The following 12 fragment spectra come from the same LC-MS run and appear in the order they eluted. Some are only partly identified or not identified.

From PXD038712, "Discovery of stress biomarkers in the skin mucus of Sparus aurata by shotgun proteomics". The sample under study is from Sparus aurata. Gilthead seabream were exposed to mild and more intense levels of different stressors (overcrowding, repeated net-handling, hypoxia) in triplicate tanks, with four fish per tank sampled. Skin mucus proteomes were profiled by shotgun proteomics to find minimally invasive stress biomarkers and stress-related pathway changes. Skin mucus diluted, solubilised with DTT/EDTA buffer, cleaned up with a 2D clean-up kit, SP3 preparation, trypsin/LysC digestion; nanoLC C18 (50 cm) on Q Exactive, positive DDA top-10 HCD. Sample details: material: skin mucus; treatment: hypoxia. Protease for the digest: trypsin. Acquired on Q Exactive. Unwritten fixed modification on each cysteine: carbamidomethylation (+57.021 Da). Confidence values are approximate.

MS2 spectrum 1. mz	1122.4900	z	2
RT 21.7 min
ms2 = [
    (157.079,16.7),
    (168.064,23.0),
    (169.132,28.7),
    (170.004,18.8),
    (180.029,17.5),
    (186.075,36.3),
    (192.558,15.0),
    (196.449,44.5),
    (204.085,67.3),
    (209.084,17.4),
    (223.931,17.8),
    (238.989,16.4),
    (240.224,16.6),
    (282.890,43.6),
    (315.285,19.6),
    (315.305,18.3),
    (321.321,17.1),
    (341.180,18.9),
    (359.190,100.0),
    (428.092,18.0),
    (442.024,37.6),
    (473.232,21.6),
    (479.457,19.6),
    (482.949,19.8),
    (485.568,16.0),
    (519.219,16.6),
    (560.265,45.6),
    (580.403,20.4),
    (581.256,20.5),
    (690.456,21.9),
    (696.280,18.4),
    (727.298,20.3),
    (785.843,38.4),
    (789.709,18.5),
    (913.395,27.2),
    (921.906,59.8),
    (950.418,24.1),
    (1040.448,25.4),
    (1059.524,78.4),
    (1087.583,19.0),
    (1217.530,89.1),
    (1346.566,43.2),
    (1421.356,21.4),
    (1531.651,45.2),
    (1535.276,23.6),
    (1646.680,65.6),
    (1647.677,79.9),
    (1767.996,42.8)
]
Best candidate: TENGPVN(deam)GQEGTENQQSNPDK (probable)
Calculated monoisotopic mass: 2242.9574 Da
Precursor mass error: +3.6 ppm
Matched intensity: 42%
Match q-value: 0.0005
Observed mass: 2242.965 Da
Annotation: 359.190 (y3) | 473.232 (y4) | 560.265 (y5) | 1217.530 (y11) | 1346.566 (y12) | 1531.651 (y14) | 1646.680 (y15) | 921.906 (y17++) | 950.418 (y18++) | 341.180 (y3-H2O) | 913.395 (y8-NH3) | 581.256 (b6-NH3) | 696.280 (b7-NH3) | 1647.677 (y15 iso1)

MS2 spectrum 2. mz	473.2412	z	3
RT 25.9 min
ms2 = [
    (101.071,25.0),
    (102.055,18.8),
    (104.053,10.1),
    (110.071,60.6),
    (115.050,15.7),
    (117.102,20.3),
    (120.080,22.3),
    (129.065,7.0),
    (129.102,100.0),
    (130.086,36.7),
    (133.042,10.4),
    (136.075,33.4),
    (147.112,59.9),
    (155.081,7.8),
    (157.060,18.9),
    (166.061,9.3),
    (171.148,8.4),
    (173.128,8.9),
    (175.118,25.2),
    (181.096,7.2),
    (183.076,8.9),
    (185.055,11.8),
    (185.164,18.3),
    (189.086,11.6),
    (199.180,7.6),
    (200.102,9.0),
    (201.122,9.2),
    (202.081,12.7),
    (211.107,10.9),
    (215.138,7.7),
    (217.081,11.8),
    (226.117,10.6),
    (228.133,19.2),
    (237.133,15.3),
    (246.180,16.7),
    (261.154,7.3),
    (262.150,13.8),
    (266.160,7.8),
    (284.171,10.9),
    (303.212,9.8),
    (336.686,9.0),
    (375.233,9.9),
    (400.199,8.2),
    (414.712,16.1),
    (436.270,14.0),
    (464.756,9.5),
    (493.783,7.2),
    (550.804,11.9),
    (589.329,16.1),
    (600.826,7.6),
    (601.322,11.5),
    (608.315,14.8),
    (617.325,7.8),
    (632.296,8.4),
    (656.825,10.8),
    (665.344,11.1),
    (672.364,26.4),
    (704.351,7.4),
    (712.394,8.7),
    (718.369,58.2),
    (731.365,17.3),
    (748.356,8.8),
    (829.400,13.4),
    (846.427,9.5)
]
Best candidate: SNDNDERLQVVK at M+1 (secure)
Calculated monoisotopic mass: 1415.7005 Da
Matched intensity: 34%
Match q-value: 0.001
Observed mass: 1416.702 Da (M+1 peak)
Annotation: 147.112 (y1) | 246.180 (y2) | 173.128 (y3++) | 436.270 (y7++) | 493.783 (y8++) | 550.804 (y9++) | 608.315 (y10++) | 665.344 (y11++) | 202.081 (b2) | 129.102 (y1-H2O) | 130.086 (y1-NH3) | 656.825 (y11-NH3++) | 185.055 (b2-NH3) | 101.071 (imm(Q)) | 102.055 (imm(E))

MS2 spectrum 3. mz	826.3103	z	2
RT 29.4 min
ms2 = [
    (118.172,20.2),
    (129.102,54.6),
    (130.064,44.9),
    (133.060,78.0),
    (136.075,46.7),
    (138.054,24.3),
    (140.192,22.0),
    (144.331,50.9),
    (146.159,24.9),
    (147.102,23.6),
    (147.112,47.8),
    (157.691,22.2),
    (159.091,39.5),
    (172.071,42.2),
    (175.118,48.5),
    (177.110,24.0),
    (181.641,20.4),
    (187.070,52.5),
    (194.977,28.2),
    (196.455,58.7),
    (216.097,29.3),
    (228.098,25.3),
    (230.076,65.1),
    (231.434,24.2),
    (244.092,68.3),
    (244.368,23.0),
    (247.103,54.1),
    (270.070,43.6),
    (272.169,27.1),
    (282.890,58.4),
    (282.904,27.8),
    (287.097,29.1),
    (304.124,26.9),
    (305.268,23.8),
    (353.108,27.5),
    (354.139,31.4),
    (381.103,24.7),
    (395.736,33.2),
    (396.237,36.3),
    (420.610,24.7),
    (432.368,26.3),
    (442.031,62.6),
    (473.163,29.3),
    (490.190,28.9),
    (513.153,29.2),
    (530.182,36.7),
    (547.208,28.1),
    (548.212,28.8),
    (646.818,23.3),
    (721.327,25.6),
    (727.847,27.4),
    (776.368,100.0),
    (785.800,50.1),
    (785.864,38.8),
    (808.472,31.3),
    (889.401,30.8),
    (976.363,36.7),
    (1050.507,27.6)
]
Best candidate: WTSDQQDDEGGEGNN (probable)
Calculated monoisotopic mass: 1650.6030 Da
Precursor mass error: +1.8 ppm
Matched intensity: 24%
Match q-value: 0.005
Observed mass: 1650.606 Da
Annotation: 133.060 (y1) | 247.103 (y2) | 304.124 (y3) | 547.208 (y6) | 490.190 (b4) | 976.363 (b8) | 230.076 (y2-NH3) | 287.097 (y3-NH3) | 473.163 (y5-NH3) | 530.182 (y6-NH3) | 244.092 (EGG internal) | 159.091 (imm(W))

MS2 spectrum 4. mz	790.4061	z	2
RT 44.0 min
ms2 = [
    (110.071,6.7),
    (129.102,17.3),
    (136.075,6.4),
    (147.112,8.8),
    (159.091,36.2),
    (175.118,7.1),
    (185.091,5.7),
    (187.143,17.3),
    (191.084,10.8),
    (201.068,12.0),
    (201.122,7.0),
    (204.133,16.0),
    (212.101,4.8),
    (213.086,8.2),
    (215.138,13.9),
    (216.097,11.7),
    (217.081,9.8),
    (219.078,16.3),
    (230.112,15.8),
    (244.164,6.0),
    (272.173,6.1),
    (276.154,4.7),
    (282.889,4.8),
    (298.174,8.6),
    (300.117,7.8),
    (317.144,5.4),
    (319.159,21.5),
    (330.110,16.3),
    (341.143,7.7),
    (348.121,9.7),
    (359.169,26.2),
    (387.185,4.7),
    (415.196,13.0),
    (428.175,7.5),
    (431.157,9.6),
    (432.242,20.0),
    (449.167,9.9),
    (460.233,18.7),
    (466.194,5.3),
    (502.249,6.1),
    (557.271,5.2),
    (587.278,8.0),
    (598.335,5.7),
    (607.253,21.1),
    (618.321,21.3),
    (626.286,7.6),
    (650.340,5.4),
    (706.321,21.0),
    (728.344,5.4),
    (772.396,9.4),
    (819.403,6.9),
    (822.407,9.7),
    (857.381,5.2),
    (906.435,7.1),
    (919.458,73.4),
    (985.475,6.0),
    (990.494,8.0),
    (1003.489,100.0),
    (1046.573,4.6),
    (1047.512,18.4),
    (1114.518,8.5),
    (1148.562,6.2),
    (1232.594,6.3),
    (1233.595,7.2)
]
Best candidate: TLTNTGAPPVSSYNR at M+2 (secure)
Calculated monoisotopic mass: 1576.7845 Da
Matched intensity: 27%
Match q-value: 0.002
Observed mass: 1578.798 Da (M+2 peak)
Annotation: 175.118 (y1) | 626.286 (y5) | 822.407 (y7) | 919.458 (y8) | 460.233 (y8++) | 990.494 (y9) | 1047.512 (y10) | 1148.562 (y11) | 215.138 (b2) | 298.174 (b3-H2O) | 187.143 (a2) | 212.101 (TGA-H2O internal) | 230.112 (TGA internal) | 317.144 (TNT internal) | 136.075 (imm(Y))

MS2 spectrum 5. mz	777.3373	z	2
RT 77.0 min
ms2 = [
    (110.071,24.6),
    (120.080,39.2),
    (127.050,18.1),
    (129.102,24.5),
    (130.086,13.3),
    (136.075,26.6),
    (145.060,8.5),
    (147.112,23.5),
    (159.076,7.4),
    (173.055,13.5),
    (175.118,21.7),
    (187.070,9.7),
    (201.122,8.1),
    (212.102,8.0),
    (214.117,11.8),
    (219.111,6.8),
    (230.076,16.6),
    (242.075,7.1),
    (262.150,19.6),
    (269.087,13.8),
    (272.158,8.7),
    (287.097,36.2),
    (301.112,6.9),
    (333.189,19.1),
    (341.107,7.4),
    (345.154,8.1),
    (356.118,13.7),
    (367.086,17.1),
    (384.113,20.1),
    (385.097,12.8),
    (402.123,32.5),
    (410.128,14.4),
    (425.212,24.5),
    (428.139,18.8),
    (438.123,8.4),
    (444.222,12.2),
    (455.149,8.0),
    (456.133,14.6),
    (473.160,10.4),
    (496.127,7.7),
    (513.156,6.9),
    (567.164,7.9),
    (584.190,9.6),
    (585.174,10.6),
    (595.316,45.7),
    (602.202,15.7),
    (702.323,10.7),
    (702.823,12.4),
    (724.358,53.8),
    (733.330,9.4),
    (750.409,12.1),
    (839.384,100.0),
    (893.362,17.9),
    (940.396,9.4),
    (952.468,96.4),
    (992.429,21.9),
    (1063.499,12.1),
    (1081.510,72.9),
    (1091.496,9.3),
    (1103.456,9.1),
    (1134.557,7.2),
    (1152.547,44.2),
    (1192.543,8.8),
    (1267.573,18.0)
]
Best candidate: N(deam)GNDAEIDEGLYSR (probable)
Calculated monoisotopic mass: 1552.6641 Da
Precursor mass error: -2.6 ppm
Matched intensity: 63%
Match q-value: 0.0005
Observed mass: 1552.660 Da
Annotation: 175.118 (y1) | 262.150 (y2) | 425.212 (y3) | 595.316 (y5) | 724.358 (y6) | 839.384 (y7) | 952.468 (y8) | 1081.510 (y9) | 1152.547 (y10) | 1267.573 (y11) | 173.055 (b2) | 287.097 (b3) | 402.123 (b4) | 473.160 (b5) | 602.202 (b6) | 1063.499 (y9-H2O) | 269.087 (b3-H2O) | 384.113 (b4-H2O) | 385.097 (b4-NH3) | 455.149 (b5-H2O) | 456.133 (b5-NH3) | 584.190 (b6-H2O) | 585.174 (b6-NH3) | 145.060 (a2) | 159.076 (DA-CO internal) | 187.070 (DA internal) | 230.076 (ND internal) | 301.112 (NDA internal) | 136.075 (imm(Y))

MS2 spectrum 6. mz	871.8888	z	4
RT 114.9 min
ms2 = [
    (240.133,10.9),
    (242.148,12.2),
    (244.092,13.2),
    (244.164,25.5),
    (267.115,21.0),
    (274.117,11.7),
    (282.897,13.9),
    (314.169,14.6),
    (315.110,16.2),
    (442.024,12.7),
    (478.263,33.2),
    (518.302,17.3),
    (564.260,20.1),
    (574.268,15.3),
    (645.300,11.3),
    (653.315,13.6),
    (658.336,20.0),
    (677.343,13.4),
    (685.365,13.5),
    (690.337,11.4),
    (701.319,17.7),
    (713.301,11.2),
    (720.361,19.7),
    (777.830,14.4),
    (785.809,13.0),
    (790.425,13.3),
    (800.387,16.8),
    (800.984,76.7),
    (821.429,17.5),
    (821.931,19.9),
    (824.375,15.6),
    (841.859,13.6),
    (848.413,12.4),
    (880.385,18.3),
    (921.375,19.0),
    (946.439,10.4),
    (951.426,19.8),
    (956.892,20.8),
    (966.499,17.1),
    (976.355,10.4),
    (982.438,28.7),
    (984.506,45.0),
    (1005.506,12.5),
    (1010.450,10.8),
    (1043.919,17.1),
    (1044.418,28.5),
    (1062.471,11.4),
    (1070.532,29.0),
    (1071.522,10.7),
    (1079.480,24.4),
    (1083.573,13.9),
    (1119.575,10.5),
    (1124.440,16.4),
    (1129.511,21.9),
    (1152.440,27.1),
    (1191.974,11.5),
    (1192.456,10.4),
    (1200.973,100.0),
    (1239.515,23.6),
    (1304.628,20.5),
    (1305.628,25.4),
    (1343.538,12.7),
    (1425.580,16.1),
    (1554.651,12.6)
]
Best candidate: LGESWQVALVPGCSSACQGAWCQACSDSQRK at M+1 (secure)
Calculated monoisotopic mass: 3482.5224 Da
Matched intensity: 48%
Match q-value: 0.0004
Observed mass: 3483.526 Da (M+1 peak)
Annotation: 518.302 (y4) | 720.361 (y6) | 880.385 (y7) | 951.426 (y8) | 1079.480 (y9) | 1239.515 (y10) | 1425.580 (y11) | 713.301 (y11++) | 921.375 (y15++) | 956.892 (y16++) | 1043.919 (y18++) | 1152.440 (y20++) | 1200.973 (y21++) | 800.984 (y21+++) | 701.319 (b6) | 800.387 (b7) | 984.506 (b9) | 1083.573 (b10) | 1191.974 (y21-H2O++) | 1192.456 (y21-NH3++) | 966.499 (b9-H2O) | 274.117 (SW internal) | 315.110 (PGC internal) | 1044.418 (y18++ iso1)

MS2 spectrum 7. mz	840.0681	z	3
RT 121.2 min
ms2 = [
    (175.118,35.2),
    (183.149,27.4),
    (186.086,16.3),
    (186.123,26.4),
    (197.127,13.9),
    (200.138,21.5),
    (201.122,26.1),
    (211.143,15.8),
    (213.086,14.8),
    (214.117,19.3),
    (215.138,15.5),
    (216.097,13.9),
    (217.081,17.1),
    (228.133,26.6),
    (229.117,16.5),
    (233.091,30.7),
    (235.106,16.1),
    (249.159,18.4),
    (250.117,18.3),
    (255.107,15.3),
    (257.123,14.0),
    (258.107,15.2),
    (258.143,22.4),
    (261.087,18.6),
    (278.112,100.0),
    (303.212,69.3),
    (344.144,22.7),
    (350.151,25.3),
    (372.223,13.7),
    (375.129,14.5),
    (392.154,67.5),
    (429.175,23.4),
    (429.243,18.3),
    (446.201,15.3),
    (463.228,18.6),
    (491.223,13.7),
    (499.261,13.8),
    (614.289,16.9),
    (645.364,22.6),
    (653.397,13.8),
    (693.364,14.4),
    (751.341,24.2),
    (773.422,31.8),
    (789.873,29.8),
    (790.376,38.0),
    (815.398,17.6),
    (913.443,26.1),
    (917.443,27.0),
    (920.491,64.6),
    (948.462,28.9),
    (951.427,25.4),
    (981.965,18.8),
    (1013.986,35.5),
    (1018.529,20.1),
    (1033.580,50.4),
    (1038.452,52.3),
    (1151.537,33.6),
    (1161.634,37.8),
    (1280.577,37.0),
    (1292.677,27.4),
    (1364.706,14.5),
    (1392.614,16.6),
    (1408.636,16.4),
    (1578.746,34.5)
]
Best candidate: YNNVMAFVGLQELSAEHDQSHK at M+1 (secure)
Calculated monoisotopic mass: 2516.1754 Da
Matched intensity: 40%
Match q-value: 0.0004
Observed mass: 2517.182 Da (M+1 peak)
Annotation: 499.261 (y4) | 614.289 (y5) | 751.341 (y6) | 951.427 (y8) | 1038.452 (y9) | 1151.537 (y10) | 1280.577 (y11) | 1408.636 (y12) | 1578.746 (y14) | 789.873 (y14++) | 948.462 (y17++) | 1013.986 (y18++) | 278.112 (b2) | 392.154 (b3) | 491.223 (b4) | 261.087 (b2-NH3) | 375.129 (b3-NH3) | 250.117 (a2) | 463.228 (a4) | 350.151 (MAF internal) | 790.376 (y14++ iso1)

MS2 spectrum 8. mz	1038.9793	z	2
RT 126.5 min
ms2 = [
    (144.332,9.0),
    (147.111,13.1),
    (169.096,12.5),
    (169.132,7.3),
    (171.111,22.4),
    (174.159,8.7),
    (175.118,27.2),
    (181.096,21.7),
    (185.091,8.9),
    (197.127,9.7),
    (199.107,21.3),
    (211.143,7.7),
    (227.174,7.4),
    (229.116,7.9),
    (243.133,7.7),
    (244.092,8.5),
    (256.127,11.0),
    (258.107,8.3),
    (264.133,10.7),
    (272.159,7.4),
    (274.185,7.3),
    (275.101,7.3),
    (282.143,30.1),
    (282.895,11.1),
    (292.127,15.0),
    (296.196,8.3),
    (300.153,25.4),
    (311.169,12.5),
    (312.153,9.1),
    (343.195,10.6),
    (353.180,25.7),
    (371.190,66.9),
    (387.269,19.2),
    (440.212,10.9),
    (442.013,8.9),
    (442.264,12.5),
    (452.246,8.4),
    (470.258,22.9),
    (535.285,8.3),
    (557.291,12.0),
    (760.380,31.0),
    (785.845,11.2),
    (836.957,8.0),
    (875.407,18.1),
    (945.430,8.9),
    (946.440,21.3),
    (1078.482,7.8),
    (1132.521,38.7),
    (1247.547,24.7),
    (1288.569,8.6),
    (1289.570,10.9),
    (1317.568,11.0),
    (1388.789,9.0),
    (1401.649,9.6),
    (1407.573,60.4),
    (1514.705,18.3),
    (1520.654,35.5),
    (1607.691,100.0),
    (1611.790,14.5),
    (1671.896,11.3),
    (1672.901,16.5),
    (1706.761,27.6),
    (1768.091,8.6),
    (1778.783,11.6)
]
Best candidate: PTTAVSLCDWADEEDIVR (secure)
Calculated monoisotopic mass: 2075.9470 Da
Precursor mass error: -1.4 ppm
Matched intensity: 67%
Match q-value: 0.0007
Observed mass: 2075.944 Da
Annotation: 175.118 (y1) | 274.185 (y2) | 387.269 (y3) | 760.380 (y6) | 875.407 (y7) | 946.440 (y8) | 1132.521 (y9) | 1247.547 (y10) | 1407.573 (y11) | 1520.654 (y12) | 1607.691 (y13) | 1706.761 (y14) | 199.107 (b2) | 300.153 (b3) | 371.190 (b4) | 470.258 (b5) | 557.291 (b6) | 945.430 (b9) | 1317.568 (b12) | 181.096 (b2-H2O) | 282.143 (b3-H2O) | 353.180 (b4-H2O) | 452.246 (b5-H2O) | 171.111 (a2) | 272.159 (a3) | 343.195 (a4) | 442.264 (a5) | 1289.570 (a12) | 229.116 (DI internal)

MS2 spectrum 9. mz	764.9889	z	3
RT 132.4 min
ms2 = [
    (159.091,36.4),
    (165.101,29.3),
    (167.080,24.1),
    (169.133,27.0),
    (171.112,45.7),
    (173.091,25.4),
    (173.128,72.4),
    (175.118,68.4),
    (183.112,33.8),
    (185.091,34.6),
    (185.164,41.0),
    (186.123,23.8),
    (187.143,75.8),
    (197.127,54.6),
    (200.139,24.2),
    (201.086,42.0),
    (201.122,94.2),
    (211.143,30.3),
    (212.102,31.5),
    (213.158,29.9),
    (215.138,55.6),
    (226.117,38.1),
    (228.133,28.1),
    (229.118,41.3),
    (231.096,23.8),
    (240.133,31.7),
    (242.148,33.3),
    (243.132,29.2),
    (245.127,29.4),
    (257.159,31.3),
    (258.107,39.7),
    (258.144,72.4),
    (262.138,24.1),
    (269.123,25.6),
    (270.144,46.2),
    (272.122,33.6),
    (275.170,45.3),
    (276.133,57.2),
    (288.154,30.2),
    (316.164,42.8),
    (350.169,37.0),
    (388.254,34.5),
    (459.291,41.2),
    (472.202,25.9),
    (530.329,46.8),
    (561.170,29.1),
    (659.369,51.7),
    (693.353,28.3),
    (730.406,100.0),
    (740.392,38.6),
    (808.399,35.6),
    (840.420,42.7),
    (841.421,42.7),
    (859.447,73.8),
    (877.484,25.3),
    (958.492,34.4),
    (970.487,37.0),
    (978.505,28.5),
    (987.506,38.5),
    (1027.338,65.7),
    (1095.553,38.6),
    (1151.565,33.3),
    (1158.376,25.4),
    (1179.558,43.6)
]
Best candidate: NGDNCYTSDMFQEAEAAIQK at M+1 (secure)
Calculated monoisotopic mass: 2290.9471 Da
Matched intensity: 28%
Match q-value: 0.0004
Observed mass: 2291.945 Da (M+1 peak)
Annotation: 275.170 (y2) | 388.254 (y3) | 459.291 (y4) | 530.329 (y5) | 659.369 (y6) | 730.406 (y7) | 859.447 (y8) | 987.506 (y9) | 561.170 (b5) | 1027.338 (b9) | 1158.376 (b10) | 257.159 (y2-H2O) | 258.144 (y2-NH3) | 970.487 (y9-NH3) | 272.122 (AEA internal)

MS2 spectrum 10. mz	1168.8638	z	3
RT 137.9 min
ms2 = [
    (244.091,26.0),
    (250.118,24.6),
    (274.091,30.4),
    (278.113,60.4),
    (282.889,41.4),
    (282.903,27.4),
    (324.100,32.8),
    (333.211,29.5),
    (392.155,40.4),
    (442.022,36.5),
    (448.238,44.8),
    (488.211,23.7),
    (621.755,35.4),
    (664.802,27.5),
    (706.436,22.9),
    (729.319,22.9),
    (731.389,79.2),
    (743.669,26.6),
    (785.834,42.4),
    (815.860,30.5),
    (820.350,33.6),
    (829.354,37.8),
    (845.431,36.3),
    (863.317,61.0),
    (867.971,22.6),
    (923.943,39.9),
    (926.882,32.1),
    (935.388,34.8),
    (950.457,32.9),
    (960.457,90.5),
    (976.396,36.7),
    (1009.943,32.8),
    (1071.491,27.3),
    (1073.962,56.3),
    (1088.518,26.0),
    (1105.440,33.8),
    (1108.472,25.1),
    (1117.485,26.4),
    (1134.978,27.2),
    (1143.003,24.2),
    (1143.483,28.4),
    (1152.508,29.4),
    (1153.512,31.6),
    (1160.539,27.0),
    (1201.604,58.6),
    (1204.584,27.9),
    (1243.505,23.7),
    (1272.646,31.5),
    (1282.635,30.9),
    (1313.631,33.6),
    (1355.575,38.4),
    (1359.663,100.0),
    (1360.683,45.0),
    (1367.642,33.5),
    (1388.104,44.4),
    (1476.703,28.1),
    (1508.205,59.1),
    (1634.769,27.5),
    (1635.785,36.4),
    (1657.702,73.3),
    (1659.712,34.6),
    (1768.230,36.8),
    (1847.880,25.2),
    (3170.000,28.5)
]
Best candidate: YCCEHLLEHITSNPDFQSALQDNPSVDSVK at M+1 (secure)
Calculated monoisotopic mass: 3502.5769 Da
Matched intensity: 46%
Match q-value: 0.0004
Observed mass: 3503.570 Da (M+1 peak)
Annotation: 333.211 (y3) | 448.238 (y4) | 731.389 (y7) | 845.431 (y8) | 960.457 (y9) | 1088.518 (y10) | 1201.604 (y11) | 1272.646 (y12) | 1359.663 (y13) | 923.943 (y17++) | 324.100 (b2) | 863.317 (b6) | 976.396 (b7) | 1105.440 (b8) | 621.755 (b9++) | 1355.575 (b10) | 1657.702 (b13) | 829.354 (b13++) | 935.388 (b15++) | 1071.491 (y10-NH3) | 820.350 (b13-H2O++) | 926.882 (b15-NH3++) | 1143.483 (b19-NH3++) | 244.091 (QD internal) | 488.211 (PDFQ internal)

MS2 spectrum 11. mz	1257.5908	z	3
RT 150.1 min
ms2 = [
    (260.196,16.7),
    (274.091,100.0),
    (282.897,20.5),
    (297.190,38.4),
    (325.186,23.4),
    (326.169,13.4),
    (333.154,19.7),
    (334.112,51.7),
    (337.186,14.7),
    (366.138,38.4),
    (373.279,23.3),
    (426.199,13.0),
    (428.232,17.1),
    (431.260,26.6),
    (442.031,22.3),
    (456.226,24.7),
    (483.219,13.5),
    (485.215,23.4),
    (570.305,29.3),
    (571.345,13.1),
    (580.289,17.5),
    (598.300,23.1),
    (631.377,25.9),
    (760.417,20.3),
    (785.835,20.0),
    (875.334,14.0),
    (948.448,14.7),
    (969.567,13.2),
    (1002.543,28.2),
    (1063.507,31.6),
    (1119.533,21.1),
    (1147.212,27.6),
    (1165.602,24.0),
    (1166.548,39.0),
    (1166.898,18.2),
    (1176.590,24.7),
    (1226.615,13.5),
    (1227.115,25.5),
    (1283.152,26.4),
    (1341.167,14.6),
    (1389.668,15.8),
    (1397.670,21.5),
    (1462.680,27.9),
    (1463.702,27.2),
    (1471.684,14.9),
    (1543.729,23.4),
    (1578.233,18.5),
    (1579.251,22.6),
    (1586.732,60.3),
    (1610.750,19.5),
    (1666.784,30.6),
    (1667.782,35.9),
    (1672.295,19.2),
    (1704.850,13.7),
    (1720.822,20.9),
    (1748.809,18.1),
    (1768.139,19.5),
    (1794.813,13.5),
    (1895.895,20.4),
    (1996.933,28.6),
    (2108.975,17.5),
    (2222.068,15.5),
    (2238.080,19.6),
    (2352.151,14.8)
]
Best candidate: AAMGPGISCMN(deam)DLTIIQTTQGFCHYLEESLGNLK (uncertain); AAMGPGISCMNDLTIIQTTQGFCHYLEESLGNLK at M+1 (uncertain)
Observed mass: 3769.751 Da
Annotation (best match): 260.196 (y2) | 431.260 (y4) | 631.377 (y6) | 760.417 (y7) | 1002.543 (y9) | 1165.602 (y10) | 1462.680 (y12) | 1666.784 (y14) | 1895.895 (y16) | 948.448 (y16++) | 1996.933 (y17) | 2238.080 (y19) | 1119.533 (y19++) | 1226.615 (y21++) | 1283.152 (y22++) | 1463.702 (y25++) | 1543.729 (y26++) | 1672.295 (y29++) | 1720.822 (y30++) | 1166.548 (y31+++) | 485.215 (b6) | 598.300 (b7) | 1389.668 (y24-NH3++) | 1578.233 (y27-H2O++) | 580.289 (b7-H2O) | 570.305 (a7) | 325.186 (GPGI internal) | 333.154 (QGF internal) | 1227.115 (y21++ iso1) | 1667.782 (y14 iso1)

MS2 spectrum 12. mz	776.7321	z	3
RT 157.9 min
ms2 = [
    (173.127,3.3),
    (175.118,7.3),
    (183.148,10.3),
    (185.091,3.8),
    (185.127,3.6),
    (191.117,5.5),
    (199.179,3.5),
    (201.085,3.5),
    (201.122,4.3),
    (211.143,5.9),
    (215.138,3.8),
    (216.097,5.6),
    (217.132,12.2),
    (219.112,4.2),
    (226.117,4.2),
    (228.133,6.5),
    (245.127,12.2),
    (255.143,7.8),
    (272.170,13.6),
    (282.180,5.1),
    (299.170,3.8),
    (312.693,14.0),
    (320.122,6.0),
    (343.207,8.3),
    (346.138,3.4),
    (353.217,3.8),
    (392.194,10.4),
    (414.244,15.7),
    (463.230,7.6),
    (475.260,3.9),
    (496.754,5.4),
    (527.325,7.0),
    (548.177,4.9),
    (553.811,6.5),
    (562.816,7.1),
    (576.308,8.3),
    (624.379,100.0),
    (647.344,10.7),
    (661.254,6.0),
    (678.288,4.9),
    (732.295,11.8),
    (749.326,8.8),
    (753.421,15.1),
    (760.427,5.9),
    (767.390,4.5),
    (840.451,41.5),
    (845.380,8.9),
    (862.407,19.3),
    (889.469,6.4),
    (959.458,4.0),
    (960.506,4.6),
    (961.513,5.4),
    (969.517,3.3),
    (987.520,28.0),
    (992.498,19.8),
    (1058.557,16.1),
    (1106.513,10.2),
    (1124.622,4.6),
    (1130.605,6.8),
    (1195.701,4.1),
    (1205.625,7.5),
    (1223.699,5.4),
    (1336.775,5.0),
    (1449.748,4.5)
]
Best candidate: N(deam)GFM(ox)NLALPFFAFSEPIAAPR at M+1 (favoured); NGFM(ox)NLALPFFAFSEPIAAPR at M+2 (outside chance)
Either deamidation, or the instrument picked a heavier isotope.
Observed mass: 2327.174 Da (M+1 peak)
Annotation (best match): 175.118 (y1) | 272.170 (y2) | 343.207 (y3) | 414.244 (y4) | 527.325 (y5) | 624.379 (y6) | 312.693 (y6++) | 753.421 (y7) | 840.451 (y8) | 987.520 (y9) | 1058.557 (y10) | 1205.625 (y11) | 1449.748 (y13) | 320.122 (b3) | 255.143 (y2-NH3) | 969.517 (y9-H2O) | 183.148 (LP-CO internal) | 185.127 (LA internal) | 191.117 (FA-CO internal) | 211.143 (LP internal) | 217.132 (PF-CO internal) | 219.112 (FA internal) | 228.133 (NL internal) | 245.127 (PF internal) | 282.180 (ALP internal) | 299.170 (NLA internal) | 353.217 (PIAA internal) | 392.194 (PFF internal) | 463.230 (PFFA internal)